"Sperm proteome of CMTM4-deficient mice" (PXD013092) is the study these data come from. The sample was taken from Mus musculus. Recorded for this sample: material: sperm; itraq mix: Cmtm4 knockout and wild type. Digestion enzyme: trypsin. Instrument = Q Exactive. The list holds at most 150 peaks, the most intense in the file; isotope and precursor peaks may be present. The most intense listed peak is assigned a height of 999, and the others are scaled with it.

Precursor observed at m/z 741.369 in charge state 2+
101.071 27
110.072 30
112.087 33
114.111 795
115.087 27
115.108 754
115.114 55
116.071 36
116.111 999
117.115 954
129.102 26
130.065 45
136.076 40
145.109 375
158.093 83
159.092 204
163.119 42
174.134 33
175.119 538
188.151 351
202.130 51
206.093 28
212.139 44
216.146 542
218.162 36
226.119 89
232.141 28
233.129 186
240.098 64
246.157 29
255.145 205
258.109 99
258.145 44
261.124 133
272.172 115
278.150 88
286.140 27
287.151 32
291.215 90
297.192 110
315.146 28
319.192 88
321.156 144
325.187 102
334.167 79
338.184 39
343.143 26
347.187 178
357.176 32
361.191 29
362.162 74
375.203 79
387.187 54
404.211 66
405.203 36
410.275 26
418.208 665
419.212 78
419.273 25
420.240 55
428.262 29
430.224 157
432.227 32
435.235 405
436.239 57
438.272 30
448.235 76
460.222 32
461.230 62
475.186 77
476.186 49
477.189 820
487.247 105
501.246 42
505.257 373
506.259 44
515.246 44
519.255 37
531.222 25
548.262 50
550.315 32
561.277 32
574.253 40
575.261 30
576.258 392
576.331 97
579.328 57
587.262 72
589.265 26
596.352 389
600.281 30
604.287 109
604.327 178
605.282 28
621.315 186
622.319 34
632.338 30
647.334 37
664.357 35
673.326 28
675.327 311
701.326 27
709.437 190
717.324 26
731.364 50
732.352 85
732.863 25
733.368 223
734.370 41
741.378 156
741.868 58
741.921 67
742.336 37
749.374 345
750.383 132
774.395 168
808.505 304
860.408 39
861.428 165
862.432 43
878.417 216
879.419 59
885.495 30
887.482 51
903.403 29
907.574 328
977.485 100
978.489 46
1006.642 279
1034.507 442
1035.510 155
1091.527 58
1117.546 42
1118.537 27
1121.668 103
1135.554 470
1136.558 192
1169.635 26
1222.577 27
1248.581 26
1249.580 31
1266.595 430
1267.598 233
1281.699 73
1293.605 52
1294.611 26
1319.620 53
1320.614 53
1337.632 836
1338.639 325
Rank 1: [iTRAQ4plex]-AMTGVEQWPYR
Probability correct: 0.99
Could also be: none
PTMs: an iTRAQ 4-plex tag on the N-terminus | Elemental formula: C64[13C]3H100N17[15N]O18S | Share of listed intensity explained: 62% | Cleavages seen: 10 of 10 | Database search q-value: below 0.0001 | Measured neutral mass: 1480.723 Da
Ions assigned: 116.11 [tag reporter]; 117.12 [tag reporter]; 114.11 [tag reporter]; 115.11 [tag reporter]; 418.21 [y3-NH3]; 216.15 [b1]; 175.12 [y1]; 1135.55 [y9]; 1034.51 [y8]; 1266.60 [y10]; 435.24 [y3]; 145.11 [cleaved tag]; 505.26 [b4]; 188.15 [a1]; 749.37 [y5]; 1267.60 [y10 isotope]; 733.37 [b6]; 878.42 [y6]; 159.09 [W immonium]; 1136.56 [y9 isotope]; 621.32 [y4]; 233.13 [int(PY-CO)]; 604.33 [b5]; 347.19 [b2]; 861.43 [b7]; 430.22 [b3-H2O]; 1035.51 [y8 isotope]; 321.16 [y2-NH3]; 261.12 [int(PY)]; 750.38 [y5 isotope]; 604.29 [y4-NH3]; 487.25 [b4-H2O]; 977.49 [y7]; 258.11 [int(EQ)]; 576.33 [a5]; 319.19 [a2]; 158.09 [y1-NH3]; 419.21 [y3-NH3 isotope]; 448.24 [b3]; 240.10 [int(EQ-H2O)]; 879.42 [y6 isotope]; 436.24 [y3 isotope]; 420.24 [a3]; 115.11 [tag reporter]; 387.19 [int(TGVE)]; 978.49 [y7 isotope]; 506.26 [b4 isotope]; 258.15 [int(TGV)]; 862.43 [b7 isotope]; 1117.55 [y9-H2O]; 734.37 [b6 isotope]; 136.08 [Y immonium]; 338.18 [y2]; 860.41 [y6-H2O]; 622.32 [y4 isotope]; 112.09 [R-NH3 immonium]; 287.15 [int(QW-CO)]; 357.18 [int(VEQ)]; 1249.58 [y10-H2O isotope]; 575.26 [int(QWPY)]; 315.15 [int(QW)]; 101.07 [Q immonium]; 286.14 [int(GVE)]; 1248.58 [y10-H2O]; 732.86 [precursor-NH3^2+]